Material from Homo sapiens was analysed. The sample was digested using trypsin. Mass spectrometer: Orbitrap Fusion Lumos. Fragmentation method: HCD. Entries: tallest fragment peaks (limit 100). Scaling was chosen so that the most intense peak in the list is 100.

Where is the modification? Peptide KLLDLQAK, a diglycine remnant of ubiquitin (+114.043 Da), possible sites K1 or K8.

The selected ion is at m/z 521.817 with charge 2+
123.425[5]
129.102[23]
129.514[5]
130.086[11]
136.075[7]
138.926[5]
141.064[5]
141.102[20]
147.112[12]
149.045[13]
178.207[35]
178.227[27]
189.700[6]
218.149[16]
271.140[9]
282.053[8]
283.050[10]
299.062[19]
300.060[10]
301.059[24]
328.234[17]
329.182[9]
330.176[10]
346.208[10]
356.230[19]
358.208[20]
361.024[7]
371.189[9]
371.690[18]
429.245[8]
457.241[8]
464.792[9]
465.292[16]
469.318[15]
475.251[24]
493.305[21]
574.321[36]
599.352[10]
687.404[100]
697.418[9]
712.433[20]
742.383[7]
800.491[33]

Ion evidence (y5 at 574.321, y6 at 687.404 and y7 at 800.491) fits K1, not K8. The site is K1, that is, K(gg)LLDLQAK.

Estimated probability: 99%
Peak labels:
| m/z | ion |
|---|---|
| 147.112 | y1 |
| 218.149 | y2 |
| 346.208 | y3 |
| 574.321 | y5 |
| 687.404 | y6 |
| 800.491 | y7 |
| 356.230 | b2 |
| 469.318 | b3 |
| 697.418 | b5 |
| 129.102 | y1-H2O |
| 130.086 | y1-NH3 |
| 329.182 | y3-NH3 |
| 328.234 | a2 |